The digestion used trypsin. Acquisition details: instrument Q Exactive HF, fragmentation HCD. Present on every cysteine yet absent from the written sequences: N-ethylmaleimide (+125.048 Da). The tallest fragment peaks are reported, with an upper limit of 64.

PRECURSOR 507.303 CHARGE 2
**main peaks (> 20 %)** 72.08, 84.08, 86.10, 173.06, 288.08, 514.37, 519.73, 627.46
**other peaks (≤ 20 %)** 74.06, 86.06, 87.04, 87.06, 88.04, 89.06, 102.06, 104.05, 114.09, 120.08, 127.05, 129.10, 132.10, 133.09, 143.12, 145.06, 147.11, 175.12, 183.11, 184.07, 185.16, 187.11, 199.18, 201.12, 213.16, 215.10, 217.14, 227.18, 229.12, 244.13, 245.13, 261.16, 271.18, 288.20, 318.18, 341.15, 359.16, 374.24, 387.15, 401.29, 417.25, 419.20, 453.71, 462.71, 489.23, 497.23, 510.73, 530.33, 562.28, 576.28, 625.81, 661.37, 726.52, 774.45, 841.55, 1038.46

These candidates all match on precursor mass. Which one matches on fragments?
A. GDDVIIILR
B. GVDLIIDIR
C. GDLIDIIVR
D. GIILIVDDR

Answer: A
Series b and y, matched ions: 10 for A, 2 for B, 3 for C and 1 for D.

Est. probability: 0.99
Interpreted peaks: Imm-V 72.08, Imm-L/I 86.10, Imm-D 88.04, a2 145.06, b2 173.06, y1 175.12, internal VI-CO 185.16, internal DV-CO 187.11, internal II-CO 199.18, internal VI 213.16, internal DV 215.10, internal II 227.18, y2-NH3 271.18, b3 288.08, y2 288.20, a4 359.16, b4 387.15, y3 401.29, y4 514.37, y5 627.46, y6 726.52, y7 841.55